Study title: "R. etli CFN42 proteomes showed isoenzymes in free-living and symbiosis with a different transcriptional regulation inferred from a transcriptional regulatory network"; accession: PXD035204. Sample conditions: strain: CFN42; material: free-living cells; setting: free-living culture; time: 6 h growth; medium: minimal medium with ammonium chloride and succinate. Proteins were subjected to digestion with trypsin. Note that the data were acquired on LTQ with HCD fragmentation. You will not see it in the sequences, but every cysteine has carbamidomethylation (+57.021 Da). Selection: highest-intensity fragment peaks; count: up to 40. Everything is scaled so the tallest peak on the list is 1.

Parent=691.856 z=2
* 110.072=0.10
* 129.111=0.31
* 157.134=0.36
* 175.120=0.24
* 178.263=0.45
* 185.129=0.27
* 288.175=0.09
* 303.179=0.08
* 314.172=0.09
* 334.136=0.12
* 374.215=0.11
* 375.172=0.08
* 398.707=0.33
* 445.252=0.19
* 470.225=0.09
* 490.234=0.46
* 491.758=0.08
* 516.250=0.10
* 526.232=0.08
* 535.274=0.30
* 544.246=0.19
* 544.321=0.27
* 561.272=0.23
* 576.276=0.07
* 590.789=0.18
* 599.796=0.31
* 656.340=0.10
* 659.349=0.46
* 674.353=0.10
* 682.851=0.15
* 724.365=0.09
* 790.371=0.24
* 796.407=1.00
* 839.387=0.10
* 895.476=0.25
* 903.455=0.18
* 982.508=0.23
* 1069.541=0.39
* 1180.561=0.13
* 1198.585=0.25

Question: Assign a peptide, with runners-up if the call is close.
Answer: ALESSVHDVAAAGR
Probability correct: 99%

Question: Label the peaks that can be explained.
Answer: {"110.07": "Imm-H", "157.13": "a2", "175.12": "y1", "185.13": "b2", "303.18": "y3", "314.17": "b3", "374.22": "y4", "398.71": "y8^2", "445.25": "y5", "470.23": "b5-18", "491.76": "y10^2", "535.27": "y11^2", "544.32": "y6", "590.79": "y12-18^2", "599.80": "y12^2", "656.34": "y13^2", "659.35": "y7", "682.85": "precursor-18^2", "724.37": "b7", "796.41": "y8", "839.39": "b8", "895.48": "y9", "982.51": "y10", "1069.54": "y11", "1198.59": "y12"}